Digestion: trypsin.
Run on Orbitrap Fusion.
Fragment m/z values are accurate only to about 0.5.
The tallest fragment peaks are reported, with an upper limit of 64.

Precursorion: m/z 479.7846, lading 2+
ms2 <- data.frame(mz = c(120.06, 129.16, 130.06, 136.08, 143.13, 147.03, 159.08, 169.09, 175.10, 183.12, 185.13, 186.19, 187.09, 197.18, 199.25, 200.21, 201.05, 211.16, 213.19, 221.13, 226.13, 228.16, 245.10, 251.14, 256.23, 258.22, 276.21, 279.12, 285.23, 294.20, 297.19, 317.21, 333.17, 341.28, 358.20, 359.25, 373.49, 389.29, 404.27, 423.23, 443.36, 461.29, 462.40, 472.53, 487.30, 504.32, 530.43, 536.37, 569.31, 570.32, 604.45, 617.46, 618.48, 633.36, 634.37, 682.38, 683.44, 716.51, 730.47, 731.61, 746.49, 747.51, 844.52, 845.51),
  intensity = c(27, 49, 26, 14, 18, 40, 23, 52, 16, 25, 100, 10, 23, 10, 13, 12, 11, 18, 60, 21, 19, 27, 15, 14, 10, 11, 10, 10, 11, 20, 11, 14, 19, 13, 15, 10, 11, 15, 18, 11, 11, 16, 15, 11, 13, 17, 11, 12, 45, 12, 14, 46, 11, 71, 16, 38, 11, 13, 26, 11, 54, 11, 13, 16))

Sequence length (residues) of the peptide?
It contains 8 residues.

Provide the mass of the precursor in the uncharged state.
From (m/z − 1.00728) × 2 we get 957.555 Da.

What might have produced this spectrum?
LVLPM[+15.9949]LEK
Conf.: secure, 99%
Also possible: nothing close

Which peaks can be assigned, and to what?
m/z 147.03: y1
m/z 276.21: y2
m/z 389.29: y3
m/z 536.37: y4
m/z 633.36: y5
m/z 317.21: y5^2+
m/z 746.49: y6
m/z 845.51: y7
m/z 213.19: b2
m/z 129.16: y1-H2O
m/z 258.22: y2-H2O
m/z 185.13: a2
m/z 423.23: b4 or y7^2+
m/z 634.37: y5 M+1
m/z 747.51: y6 M+1

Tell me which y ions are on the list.
y1, y2, y3, y4, y5, y6 and y7.

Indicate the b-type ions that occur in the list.
b2.